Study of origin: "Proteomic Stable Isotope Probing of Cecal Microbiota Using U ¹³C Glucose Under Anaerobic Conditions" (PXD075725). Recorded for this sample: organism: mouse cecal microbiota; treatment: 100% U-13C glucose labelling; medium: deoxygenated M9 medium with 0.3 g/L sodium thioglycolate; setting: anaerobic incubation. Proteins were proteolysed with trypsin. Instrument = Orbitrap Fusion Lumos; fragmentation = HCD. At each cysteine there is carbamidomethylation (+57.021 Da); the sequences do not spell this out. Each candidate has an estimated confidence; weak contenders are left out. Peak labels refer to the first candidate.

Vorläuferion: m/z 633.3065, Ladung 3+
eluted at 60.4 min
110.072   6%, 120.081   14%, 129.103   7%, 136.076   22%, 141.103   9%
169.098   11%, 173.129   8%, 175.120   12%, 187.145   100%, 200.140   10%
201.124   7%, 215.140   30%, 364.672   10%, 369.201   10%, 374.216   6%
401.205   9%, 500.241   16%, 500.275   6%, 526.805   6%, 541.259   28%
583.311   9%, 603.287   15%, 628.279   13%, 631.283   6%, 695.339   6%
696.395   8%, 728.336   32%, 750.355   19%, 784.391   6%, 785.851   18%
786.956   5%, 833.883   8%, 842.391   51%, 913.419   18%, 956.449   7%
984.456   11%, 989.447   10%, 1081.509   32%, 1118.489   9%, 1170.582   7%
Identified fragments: y1 +R 175.120; y3 +GH 369.201; y4 +M 500.241; y5 +M 631.283; y6 +P 728.336; y6++ 364.672; y8 +FN 989.447; y9 +E 1118.489; y10++ +H 628.279; y13++ +DSL 785.851; b2 +TL 215.140; b10 1170.582; y14-NH3++ 833.883; a2 187.145; H immonium 110.072; F immonium 120.081
Candidate sequences:
1. TLIDSLHEFNPMMGHR (confidence 99%)
Theoretical neutral mass: 1896.8975 Da; Mass error: +0.1 ppm; Share of listed intensity explained: 49%; Bonds covered: 10 of 15; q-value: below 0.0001; Measured neutral mass: 1896.898 Da; Stretches of unproven order: T1-L2, D4-L6, F9-N10, G14-H15
Probably mixed in: VTEAVITVPAYFNDAQR/3 at m/z 631.99, with b2 201.124; y3 374.216; b4 401.205; b5 500.275; y5 603.287; y6 750.355; y7 913.419; y8 984.456; y9 1081.509